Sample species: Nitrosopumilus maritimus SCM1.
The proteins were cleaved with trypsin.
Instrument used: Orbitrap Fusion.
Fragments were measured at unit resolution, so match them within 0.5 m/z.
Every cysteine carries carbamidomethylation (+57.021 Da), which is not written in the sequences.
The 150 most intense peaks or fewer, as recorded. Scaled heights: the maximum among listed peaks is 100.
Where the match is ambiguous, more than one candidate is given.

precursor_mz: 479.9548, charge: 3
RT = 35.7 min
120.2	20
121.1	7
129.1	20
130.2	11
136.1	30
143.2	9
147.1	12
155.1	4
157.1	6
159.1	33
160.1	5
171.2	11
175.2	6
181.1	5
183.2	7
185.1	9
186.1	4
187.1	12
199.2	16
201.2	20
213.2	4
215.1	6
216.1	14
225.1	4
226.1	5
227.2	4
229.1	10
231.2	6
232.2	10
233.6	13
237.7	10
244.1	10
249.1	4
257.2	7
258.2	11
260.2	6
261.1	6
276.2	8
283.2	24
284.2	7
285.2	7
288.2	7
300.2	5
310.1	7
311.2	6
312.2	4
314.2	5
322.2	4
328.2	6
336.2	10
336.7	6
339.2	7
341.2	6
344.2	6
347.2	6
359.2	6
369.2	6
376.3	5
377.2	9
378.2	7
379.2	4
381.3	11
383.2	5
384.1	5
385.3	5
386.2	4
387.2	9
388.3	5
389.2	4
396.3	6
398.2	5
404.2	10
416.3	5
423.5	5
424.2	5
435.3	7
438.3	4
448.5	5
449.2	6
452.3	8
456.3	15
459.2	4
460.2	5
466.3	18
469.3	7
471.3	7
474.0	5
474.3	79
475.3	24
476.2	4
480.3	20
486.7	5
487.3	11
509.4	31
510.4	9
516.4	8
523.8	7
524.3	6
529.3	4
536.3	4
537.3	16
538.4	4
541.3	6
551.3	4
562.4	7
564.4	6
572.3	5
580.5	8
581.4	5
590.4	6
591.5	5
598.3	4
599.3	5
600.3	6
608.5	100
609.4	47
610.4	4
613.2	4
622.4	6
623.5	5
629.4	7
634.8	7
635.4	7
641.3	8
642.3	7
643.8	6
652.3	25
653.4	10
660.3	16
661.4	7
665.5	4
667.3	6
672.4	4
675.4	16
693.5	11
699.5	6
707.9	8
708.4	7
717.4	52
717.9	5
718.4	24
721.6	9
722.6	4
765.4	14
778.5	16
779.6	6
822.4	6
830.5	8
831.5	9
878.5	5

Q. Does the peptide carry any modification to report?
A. Modifications to report: none.

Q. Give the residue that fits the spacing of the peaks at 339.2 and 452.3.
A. A difference of 113.1 is observed; it matches leucine or isoleucine (L/I), residue mass 113.1.

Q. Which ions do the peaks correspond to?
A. y1 +K at 147.1, y2 +E at 276.2, y3 +T at 377.2, y4^2+ +P at 237.7, y5 +W at 660.3, y6 +G at 717.4, y7 +I at 830.5, b3 +KPI at 339.2, b4 +L at 452.3, b5 +G at 509.4, b6 +V at 608.5, b7 +I at 721.6, b8 +G at 778.5, y1-H2O at 129.1, y2-H2O at 258.2, y4-H2O or y8-H2O^2+ at 456.3, imm W at 159.1, b5 M+1 at 510.4, b6 M+1 at 609.4, y5 M+1 at 661.4, b7 M+1 at 722.6, b8 M+1 at 779.6

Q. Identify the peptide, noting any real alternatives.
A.
1. KPILGVIGWPTEK (prob. 0.99)

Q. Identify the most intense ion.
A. That peak, m/z 608.5, is b6: the first 6 residues (KPILGV), charge 1+.

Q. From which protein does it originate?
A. Inositol monophosphatase (Nmar_0024, A9A515), residues 115 to 127.